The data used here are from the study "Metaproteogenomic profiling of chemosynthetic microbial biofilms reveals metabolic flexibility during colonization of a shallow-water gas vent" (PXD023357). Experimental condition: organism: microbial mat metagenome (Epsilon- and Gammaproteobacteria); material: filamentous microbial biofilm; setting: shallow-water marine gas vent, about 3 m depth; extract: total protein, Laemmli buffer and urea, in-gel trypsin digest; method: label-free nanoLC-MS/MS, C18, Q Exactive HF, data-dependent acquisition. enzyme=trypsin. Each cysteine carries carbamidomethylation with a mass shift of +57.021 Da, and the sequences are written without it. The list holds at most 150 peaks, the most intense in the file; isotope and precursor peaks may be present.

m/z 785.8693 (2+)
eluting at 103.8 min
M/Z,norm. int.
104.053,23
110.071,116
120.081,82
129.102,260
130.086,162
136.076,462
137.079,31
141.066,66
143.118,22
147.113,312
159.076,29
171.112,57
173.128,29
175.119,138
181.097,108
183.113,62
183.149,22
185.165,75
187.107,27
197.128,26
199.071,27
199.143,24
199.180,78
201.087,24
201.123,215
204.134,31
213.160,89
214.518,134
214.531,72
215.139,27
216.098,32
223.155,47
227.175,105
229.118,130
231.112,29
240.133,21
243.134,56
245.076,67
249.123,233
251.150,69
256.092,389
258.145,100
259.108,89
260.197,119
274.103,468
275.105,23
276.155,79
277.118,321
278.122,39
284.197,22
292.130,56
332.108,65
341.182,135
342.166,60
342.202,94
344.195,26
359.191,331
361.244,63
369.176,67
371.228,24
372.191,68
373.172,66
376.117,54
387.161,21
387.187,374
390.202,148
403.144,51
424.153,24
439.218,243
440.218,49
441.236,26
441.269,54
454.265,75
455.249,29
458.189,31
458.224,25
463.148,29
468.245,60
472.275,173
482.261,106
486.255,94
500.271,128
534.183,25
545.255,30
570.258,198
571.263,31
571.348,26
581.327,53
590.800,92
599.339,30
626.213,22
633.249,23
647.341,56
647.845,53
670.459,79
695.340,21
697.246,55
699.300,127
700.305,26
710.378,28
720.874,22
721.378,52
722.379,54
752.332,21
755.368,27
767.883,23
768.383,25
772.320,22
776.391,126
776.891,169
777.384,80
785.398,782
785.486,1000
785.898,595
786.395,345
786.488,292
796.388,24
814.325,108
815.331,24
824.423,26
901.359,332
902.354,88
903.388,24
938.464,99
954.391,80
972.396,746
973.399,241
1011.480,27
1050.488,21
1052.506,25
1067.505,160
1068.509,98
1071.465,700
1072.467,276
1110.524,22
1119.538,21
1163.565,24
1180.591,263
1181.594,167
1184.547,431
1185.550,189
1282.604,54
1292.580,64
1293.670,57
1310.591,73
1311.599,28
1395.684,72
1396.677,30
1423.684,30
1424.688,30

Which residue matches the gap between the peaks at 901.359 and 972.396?
gap=71.037; residue=alanine (A); residue mass=71.037

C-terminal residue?
K, that is, lysine.

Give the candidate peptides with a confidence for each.
GTEVLVASDEMYEK (99%)

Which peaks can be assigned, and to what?
mz,ion
147.113,y1 +K
276.155,y2 +E
439.218,y3 +Y
570.258,y4 +M
699.300,y5 +E
814.325,y6 +D
901.359,y7 +S
972.396,y8 +A
1071.465,y9 +V
1184.547,y10 +L
159.076,b2 +GT
387.187,b4 +EV
500.271,b5 +L
599.339,b6 +V
129.102,y1-H2O
130.086,y1-NH3
258.145,y2-H2O
954.391,y8-H2O
141.066,b2-H2O
369.176,b4-H2O
482.261,b5-H2O
581.327,b6-H2O
359.191,a4
472.275,a5
571.348,a6
143.118,internal VA-CO
171.112,internal VA
185.165,internal VL-CO
201.123,internal EV-CO
213.160,internal VL
229.118,internal EV
245.076,internal DE
256.092,internal ASD-H2O
274.103,internal ASD
284.197,internal LVA
332.108,internal SDE
342.202,internal EVL
371.228,internal LVAS
373.172,internal VASD
376.117,internal DEM
403.144,internal ASDE
424.153,internal EMY
441.269,internal EVLV
463.148,internal SDEM
104.053,M immonium
136.076,Y immonium
137.079,Y immonium isotope
275.105,internal ASD isotope
440.218,y3 isotope
571.263,y4 isotope
700.305,y5 isotope
815.331,y6 isotope
973.399,y8 isotope
1072.467,y9 isotope
1185.550,y10 isotope

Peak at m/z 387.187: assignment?
m/z 387.187: b4, the first 4 residues (GTEV), charge 1+.

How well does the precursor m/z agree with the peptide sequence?
The computed m/z is 785.8689; the error is therefore +0.5 ppm.